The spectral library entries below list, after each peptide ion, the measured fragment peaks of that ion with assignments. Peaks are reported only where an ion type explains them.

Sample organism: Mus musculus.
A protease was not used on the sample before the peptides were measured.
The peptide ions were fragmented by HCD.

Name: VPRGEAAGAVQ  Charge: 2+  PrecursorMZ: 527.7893
[101.072, 8] = Imm-Q
[102.056, 10] = Imm-E
[130.050, 48] = y1-NH3
[147.077, 100] = y1
[197.129, 3] = b2
[228.135, 3] = y2-H2O
[229.119, 3] = y2-NH3
[246.146, 25] = y2
[369.699, 4] = b8 2+
[405.218, 6] = b9 2+
[681.369, 4] = b7
[738.391, 13] = b8
[781.433, 19] = a9
[809.428, 64] = b9
[880.502, 34] = a10
[908.497, 46] = b10
How sure: 99%

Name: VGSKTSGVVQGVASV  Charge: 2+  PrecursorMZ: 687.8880
[101.072, 25] = Imm-Q
[118.087, 24] = y1
[129.103, 100] = a2
[157.098, 29] = b2
[187.108, 20] = y2-H2O
[205.119, 77] = y2
[228.135, 43] = internal GVA
[258.146, 33] = y3-H2O
[276.156, 29] = y3
[285.157, 27] = internal VQG
[357.214, 23] = y4-H2O
[472.266, 26] = b10 2+
[500.776, 85] = b11 2+
[550.311, 18] = b12 2+
[560.306, 22] = b6
[577.320, 39] = b13-NH3 2+
[716.396, 61] = b8
[815.465, 49] = b9
[943.524, 29] = b10
[1000.545, 51] = b11
[1099.616, 25] = b12
How sure: 99%

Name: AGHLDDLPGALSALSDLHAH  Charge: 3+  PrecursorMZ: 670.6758
[101.072, 30] = a2
[110.072, 100] = Imm-H
[129.066, 21] = b2
[156.077, 35] = y1
[209.104, 19] = y2-H2O
[226.119, 46] = internal PGA
[227.115, 22] = y2
[242.151, 22] = internal GAL
[266.126, 24] = b3
[364.174, 25] = y3
[438.716, 25] = b9 2+
[474.235, 41] = b10 2+
[477.258, 17] = y4
[565.288, 17] = b12-H2O 2+
[592.287, 20] = y5
[609.265, 23] = b6
[679.318, 68] = y6
[722.349, 81] = b7
[792.403, 52] = y7
[863.440, 33] = y8
[876.424, 35] = b9
[947.461, 71] = b10
[950.472, 69] = y9
How sure: 99%

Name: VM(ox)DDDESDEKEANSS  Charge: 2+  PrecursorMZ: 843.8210
[174.088, 7] = internal NS-CO
[175.072, 9] = y2-H2O
[183.113, 19] = b2-CH4SO
[186.088, 6] = internal AN
[193.083, 26] = y2
[202.083, 22] = internal NS
[247.112, 100] = b2
[263.070, 15] = internal M(ox)D
[289.115, 10] = y3-H2O
[290.099, 9] = y3-NH3
[298.140, 6] = b3-CH4SO
[307.126, 16] = y3
[362.139, 24] = b3
[378.098, 12] = internal M(ox)DD
[477.166, 21] = b4
[493.125, 11] = internal M(ox)DDD
[507.206, 6] = y5
[528.195, 6] = b5-CH4SO
[574.182, 7] = b5-H2O
[592.193, 19] = b5
[635.301, 20] = y6
[655.242, 7] = b11 2+
[657.240, 6] = b6-CH4SO
[690.761, 10] = b12 2+
[703.225, 6] = b6-H2O
[721.236, 13] = b6
[739.269, 6] = b13-NH3 2+
[747.783, 16] = b13 2+
[764.344, 20] = y7
[782.294, 6] = b14-H2O 2+
[782.789, 7] = b14-NH3 2+
[791.298, 8] = b14 2+
[794.283, 6] = y14 2+
[811.820, 22] = p-CH4SO 2+
[834.814, 10] = p-H2O 2+
[861.359, 6] = y8-H2O
[879.371, 15] = y8
[923.296, 10] = b8
[949.375, 5] = y9-NH3
[966.403, 33] = y9
[1052.339, 7] = b9
[1095.447, 16] = y10
[1210.474, 15] = y11
[1309.480, 8] = b11
[1325.501, 10] = y12
[1380.515, 15] = b12
[1422.520, 7] = y13-H2O
[1423.508, 11] = y13-NH3
[1440.528, 55] = y13
How sure: 99%